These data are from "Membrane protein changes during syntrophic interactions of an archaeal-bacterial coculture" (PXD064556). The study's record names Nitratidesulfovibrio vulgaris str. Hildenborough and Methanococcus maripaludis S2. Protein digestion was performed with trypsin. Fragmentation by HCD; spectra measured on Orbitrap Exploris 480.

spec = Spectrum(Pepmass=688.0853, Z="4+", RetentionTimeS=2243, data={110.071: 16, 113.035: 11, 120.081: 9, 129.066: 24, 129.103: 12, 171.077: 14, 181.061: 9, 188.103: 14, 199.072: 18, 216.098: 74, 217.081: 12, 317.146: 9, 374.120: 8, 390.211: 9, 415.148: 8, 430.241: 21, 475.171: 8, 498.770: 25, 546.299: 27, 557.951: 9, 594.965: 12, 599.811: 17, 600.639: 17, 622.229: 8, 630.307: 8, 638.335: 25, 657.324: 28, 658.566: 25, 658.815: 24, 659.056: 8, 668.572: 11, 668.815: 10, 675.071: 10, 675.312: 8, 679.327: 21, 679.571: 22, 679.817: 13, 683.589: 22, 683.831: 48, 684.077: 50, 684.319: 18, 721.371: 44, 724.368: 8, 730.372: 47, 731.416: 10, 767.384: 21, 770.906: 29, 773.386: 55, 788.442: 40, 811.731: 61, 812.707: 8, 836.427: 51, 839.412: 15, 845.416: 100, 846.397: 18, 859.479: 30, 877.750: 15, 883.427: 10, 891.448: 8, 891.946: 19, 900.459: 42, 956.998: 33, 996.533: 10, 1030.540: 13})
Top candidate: TNTDEEFLQMVKDAMHAGGKGVASGR (firm, 99%)
Molecular formula: C114H185N35O40S2; Calculated monoisotopic mass: 2748.2959 Da; Error: +5.9 ppm; Cleavages seen: 19 of 25; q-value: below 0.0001; Protein: 2-amino-3,7-dideoxy-D-threo-hept-6-ulosonate synthase (aroA', Q6LZE3); Protein positions: 213-238; Protein's organism: Methanococcus maripaludis; Stretches of unproven order: A14-M15, G19-K20, G21-V22, A23-R26
Fragment assignments:
  845.416 y24+++
  216.098 b2
  811.731 y23+++
  773.386 y22+++
  836.427 y17++
  684.077 precursor-NH3++++ iso1
  683.831 precursor-NH3++++
  730.372 y21+++
  721.371 y15++
  900.459 y18++
  788.442 y9
  956.998 y19++
  859.479 y10
  770.906 y16++
  657.324 y14++
  546.299 y6
  638.335 y19+++
  498.770 y11++
  129.066 AG internal
  683.589 precursor-H2O++++
  430.241 y10++
  891.946 y18-NH3++
  199.072 b2-NH3
  599.811 y13++
  600.639 y18+++
  110.071 imm. H
  188.103 a2
  1030.540 y20++
  217.081 TD internal
  883.427 y25+++
  996.533 y11
  731.416 y8
  317.146 b3
  120.081 imm. F
  557.951 y17+++
  390.211 y4
  374.120 DEE internal
  891.448 y18-H2O++
  415.148 b4-NH3
  475.171 TDEE internal